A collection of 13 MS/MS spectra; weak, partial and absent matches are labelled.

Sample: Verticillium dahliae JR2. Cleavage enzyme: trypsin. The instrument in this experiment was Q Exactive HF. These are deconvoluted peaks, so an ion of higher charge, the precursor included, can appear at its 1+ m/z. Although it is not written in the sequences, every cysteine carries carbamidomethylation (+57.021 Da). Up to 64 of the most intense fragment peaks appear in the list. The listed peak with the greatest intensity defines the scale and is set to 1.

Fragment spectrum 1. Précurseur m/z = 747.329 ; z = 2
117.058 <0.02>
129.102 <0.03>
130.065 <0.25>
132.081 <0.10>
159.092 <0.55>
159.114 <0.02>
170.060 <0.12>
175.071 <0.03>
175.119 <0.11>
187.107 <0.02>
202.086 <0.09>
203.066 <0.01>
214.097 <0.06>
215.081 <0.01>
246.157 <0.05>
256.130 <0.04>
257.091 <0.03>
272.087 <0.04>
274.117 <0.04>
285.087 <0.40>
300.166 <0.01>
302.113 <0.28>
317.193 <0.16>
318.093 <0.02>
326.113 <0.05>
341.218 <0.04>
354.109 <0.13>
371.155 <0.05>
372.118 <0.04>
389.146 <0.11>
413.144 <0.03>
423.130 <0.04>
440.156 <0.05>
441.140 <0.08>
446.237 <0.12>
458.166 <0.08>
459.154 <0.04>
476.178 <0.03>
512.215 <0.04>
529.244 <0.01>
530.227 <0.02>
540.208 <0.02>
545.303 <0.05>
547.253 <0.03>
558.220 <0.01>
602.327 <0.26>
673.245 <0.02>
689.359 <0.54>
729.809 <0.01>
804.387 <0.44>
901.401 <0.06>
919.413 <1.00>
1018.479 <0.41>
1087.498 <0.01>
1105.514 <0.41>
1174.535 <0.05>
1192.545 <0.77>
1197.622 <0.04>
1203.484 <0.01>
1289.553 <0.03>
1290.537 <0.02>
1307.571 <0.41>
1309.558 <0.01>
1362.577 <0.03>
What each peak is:
mz,ion
175.119,y1 +R
246.157,y2 +A
317.193,y3 +A
446.237,y4 +E
545.303,y5 +V
602.327,y6 +G
689.359,y7 +S
804.387,y8 +D
919.413,y9 +D
1018.479,y10 +V
1105.514,y11 +S
1192.545,y12 +S
1307.571,y13 +D
302.113,b2 +WD
389.146,b3 +S
476.178,b4 +S
300.166,y3-NH3
901.401,y9-H2O
1087.498,y11-H2O
1174.535,y12-H2O
1289.553,y13-H2O
1290.537,y13-NH3
458.166,b4-H2O
274.117,a2
159.114,internal SV-CO
175.071,internal SS
187.107,internal SV
203.066,internal DS
318.093,internal DDS
159.092,imm W
Leading candidate: WDSSVDDSGVEAAR (very strong, 99%)

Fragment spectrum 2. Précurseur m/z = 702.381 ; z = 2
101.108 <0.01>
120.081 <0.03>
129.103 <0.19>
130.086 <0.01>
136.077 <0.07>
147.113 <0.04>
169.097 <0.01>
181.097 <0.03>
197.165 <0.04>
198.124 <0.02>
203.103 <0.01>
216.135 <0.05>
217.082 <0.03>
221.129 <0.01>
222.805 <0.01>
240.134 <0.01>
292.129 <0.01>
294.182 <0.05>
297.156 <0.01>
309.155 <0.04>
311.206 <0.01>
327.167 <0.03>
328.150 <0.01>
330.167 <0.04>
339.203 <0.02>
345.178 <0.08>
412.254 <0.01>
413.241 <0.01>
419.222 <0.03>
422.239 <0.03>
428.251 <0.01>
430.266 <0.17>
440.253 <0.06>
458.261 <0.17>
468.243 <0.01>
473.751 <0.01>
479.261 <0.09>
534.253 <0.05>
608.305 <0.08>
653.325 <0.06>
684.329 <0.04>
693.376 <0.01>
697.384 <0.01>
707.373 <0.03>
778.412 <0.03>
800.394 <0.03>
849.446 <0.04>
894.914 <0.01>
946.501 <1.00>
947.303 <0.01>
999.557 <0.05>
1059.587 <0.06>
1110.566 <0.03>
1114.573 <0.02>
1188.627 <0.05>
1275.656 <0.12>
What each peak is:
mz,ion
147.113,y1 +K
294.182,y2 +F
422.239,y4 +GA
479.261,y5 +G
608.305,y6 +E
707.373,y7 +V
778.412,y8 +A
849.446,y9 +A
946.501,y10 +P
473.751,y10 2+
1059.587,y11 +I
1188.627,y12 +E
1275.656,y13 +S
216.135,b2 +KS
345.178,b3 +E
458.261,b4 +I
697.384,b7 +PAA
129.103,y1-H2O
130.086,y1-NH3
198.124,b2-H2O
327.167,b3-H2O
328.150,b3-NH3
440.253,b4-H2O
101.108,a1
430.266,a4
693.376,p-H2O 2+
169.097,internal PA
217.082,internal SE
240.134,internal PAA
330.167,internal SEI
339.203,internal PAAV
468.243,internal PAAVE
120.081,imm F
Leading candidate: KSEIPAAVEGGAFK (very strong, 99%)

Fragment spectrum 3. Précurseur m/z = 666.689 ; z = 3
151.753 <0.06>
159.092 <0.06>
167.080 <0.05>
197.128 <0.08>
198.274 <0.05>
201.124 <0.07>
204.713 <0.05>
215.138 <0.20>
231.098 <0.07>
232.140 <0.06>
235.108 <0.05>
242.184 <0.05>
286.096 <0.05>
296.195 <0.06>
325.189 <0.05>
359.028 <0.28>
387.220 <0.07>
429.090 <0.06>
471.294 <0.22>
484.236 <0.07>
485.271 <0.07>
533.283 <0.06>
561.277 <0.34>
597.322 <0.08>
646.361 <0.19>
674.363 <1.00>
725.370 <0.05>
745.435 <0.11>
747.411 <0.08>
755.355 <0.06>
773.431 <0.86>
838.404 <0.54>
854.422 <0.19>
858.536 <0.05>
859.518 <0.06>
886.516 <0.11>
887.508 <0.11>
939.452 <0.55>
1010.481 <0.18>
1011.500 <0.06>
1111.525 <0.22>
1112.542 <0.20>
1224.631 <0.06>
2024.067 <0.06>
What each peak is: none
Leading candidate: no confident match

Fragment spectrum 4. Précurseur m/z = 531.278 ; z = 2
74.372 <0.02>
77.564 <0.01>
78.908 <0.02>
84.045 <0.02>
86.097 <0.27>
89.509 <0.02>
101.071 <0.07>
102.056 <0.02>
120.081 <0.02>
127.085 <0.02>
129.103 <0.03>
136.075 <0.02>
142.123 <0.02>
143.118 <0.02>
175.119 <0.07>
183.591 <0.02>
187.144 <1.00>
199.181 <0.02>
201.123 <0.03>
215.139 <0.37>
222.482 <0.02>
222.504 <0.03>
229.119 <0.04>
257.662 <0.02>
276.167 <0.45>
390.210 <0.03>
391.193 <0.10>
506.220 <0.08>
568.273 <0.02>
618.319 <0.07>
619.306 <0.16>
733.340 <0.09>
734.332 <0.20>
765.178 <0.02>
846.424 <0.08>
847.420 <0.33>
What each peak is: none
Leading candidate: no confident match

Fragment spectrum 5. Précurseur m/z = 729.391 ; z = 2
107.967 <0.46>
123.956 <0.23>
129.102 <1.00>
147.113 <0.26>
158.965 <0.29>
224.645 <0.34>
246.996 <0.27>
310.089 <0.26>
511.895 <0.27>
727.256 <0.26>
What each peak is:
mz,ion
147.113,y1 +K
129.102,y1-H2O
Leading candidate: KQAVIADKNNDNK (weak, 55%)

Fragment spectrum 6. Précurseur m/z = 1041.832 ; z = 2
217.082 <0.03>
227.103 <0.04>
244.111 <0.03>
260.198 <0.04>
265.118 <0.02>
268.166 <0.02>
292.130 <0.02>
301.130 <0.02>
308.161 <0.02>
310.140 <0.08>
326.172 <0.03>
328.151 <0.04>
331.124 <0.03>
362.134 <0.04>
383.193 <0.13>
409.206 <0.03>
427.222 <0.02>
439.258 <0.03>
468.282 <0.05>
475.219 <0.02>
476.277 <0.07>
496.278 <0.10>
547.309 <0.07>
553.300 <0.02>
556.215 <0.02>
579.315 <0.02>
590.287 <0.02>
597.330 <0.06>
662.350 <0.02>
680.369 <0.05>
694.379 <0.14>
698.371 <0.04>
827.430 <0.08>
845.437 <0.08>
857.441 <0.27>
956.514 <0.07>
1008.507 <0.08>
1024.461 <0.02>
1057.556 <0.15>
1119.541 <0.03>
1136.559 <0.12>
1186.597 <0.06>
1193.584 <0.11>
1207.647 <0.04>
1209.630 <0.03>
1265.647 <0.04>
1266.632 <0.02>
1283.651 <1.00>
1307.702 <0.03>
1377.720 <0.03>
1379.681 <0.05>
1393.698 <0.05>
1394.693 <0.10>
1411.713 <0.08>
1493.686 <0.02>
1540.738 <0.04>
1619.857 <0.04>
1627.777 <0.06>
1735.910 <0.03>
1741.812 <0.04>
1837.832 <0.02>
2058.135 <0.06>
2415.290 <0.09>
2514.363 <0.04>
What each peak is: none
Leading candidate: no confident match

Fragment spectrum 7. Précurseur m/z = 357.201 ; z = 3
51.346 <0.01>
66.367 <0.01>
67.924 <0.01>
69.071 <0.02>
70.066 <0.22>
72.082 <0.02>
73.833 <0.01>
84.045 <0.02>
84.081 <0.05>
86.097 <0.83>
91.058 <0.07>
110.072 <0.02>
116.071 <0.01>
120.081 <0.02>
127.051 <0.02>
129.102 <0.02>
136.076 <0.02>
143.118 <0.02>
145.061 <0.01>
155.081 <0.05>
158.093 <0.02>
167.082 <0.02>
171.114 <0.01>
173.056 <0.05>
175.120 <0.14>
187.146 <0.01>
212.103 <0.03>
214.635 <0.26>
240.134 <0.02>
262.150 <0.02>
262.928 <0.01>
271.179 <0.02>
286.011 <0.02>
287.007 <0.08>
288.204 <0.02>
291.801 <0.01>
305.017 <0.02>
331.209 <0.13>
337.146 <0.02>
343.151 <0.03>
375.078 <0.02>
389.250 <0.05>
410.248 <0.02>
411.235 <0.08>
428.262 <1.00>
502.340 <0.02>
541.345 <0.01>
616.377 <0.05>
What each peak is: none
Leading candidate: no peptide assigned

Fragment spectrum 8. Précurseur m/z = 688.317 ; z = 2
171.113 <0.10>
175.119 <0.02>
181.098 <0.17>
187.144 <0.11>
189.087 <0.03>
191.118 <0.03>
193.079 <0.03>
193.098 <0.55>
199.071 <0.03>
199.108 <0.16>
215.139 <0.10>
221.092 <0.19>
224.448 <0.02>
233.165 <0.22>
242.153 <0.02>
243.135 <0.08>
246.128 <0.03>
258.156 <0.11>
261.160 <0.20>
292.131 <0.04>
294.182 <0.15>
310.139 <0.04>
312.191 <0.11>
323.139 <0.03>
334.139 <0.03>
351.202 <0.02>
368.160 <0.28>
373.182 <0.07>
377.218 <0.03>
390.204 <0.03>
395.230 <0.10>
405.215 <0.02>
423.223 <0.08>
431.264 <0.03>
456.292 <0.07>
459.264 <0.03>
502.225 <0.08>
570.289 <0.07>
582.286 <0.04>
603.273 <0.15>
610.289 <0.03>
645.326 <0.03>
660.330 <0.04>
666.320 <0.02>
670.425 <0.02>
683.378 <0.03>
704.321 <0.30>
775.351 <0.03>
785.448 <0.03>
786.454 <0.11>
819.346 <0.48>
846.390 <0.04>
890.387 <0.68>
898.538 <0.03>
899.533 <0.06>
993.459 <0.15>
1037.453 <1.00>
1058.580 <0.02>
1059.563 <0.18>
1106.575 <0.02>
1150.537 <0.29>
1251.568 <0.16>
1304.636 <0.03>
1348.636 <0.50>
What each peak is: none
Leading candidate: unknown

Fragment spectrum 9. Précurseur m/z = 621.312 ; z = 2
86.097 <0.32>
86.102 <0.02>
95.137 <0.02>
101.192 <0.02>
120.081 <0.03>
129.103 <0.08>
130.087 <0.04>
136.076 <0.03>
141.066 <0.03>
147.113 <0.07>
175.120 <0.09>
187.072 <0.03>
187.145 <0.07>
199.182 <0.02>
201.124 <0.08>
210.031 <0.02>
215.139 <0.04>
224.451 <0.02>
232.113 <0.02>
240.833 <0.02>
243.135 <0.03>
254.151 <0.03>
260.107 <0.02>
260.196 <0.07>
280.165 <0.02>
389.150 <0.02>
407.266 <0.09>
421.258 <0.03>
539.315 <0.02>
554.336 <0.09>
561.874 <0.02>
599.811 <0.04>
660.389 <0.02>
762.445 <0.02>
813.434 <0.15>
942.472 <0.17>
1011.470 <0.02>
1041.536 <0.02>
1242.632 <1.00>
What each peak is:
mz,ion
147.113,y1 +K
260.196,y2 +L
407.266,y3 +F
554.336,y4 +F
813.434,y6 +CV
942.472,y7 +E
187.072,b2 +AD
129.103,y1-H2O
130.087,y1-NH3
389.150,internal ECV
86.097,imm L/I
120.081,imm F
Leading candidate: ADIECVFFLK (strong, 95%)

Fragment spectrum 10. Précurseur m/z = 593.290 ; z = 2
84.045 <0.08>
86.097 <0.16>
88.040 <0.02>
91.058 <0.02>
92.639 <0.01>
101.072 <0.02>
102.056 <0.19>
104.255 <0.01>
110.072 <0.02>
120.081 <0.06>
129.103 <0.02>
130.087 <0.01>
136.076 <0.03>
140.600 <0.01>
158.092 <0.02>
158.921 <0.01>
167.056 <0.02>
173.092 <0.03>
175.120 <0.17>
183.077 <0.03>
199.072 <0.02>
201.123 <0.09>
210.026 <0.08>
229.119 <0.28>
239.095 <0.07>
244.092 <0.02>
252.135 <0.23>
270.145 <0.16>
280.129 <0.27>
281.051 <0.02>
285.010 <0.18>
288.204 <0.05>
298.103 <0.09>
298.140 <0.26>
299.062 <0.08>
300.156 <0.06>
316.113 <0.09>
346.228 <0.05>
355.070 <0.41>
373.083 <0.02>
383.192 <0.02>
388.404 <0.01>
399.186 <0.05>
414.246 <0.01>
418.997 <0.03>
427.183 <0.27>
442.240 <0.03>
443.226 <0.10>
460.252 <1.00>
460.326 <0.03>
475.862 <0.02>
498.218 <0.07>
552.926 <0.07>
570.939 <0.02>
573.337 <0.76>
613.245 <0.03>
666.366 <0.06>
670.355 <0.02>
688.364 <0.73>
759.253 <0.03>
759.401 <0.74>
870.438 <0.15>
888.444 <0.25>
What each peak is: none
Leading candidate: unidentified

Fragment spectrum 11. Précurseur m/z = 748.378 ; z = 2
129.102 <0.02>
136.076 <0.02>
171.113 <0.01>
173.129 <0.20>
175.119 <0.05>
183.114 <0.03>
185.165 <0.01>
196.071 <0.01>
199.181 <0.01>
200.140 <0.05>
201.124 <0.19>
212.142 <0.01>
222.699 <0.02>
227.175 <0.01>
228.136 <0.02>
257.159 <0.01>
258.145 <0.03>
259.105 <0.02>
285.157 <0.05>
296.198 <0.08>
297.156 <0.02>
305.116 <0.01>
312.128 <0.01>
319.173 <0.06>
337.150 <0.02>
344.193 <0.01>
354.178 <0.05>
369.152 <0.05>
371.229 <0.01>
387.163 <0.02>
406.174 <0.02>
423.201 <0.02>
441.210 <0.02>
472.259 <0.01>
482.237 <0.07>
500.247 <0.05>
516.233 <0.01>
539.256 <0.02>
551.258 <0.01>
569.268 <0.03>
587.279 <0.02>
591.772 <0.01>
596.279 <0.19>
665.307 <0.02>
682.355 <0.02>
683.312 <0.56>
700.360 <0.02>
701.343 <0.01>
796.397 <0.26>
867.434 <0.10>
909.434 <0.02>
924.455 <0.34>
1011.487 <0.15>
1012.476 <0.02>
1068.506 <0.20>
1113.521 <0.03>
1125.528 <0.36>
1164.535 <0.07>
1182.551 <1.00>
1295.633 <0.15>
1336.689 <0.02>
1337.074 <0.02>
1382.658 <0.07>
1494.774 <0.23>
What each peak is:
mz,ion
175.119,y1 +R
796.397,y8
1011.487,y10 +QS
1068.506,y11 +G
1125.528,y12 +G
371.229,b3 +KLE
700.360,b7
682.355,b7-H2O
Leading candidate: KLEGGQSSFGATTGR (moderate, 75%)

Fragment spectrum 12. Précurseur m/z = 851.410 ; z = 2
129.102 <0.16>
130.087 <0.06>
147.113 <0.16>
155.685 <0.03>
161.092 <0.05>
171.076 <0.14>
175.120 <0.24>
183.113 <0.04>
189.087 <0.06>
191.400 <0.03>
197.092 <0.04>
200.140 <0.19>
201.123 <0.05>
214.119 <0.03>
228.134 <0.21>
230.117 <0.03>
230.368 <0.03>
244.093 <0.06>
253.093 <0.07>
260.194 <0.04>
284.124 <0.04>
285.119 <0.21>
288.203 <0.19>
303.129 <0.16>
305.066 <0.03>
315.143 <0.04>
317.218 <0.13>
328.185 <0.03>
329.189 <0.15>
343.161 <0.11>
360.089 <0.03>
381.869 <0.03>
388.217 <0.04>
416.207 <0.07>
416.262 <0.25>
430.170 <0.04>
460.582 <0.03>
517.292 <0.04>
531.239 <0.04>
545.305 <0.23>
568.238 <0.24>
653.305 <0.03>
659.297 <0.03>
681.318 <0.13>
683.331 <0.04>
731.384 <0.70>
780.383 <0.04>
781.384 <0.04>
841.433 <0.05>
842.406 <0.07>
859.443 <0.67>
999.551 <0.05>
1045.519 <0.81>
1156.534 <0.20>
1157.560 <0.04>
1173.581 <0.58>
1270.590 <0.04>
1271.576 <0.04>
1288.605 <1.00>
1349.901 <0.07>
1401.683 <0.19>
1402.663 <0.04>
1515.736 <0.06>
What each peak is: none
Leading candidate: unknown

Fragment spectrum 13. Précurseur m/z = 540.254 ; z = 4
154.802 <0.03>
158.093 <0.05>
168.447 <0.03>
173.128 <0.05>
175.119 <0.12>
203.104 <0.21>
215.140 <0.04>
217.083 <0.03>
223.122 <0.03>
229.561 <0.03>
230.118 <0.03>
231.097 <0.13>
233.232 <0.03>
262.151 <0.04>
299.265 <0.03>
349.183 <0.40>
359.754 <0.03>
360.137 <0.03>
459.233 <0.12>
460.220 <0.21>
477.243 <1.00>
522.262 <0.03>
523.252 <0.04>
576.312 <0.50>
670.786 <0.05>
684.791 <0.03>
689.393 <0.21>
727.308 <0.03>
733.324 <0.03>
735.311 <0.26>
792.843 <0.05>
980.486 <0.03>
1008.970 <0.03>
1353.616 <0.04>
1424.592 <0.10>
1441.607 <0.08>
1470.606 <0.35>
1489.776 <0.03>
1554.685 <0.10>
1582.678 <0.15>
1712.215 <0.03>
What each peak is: none
Leading candidate: unknown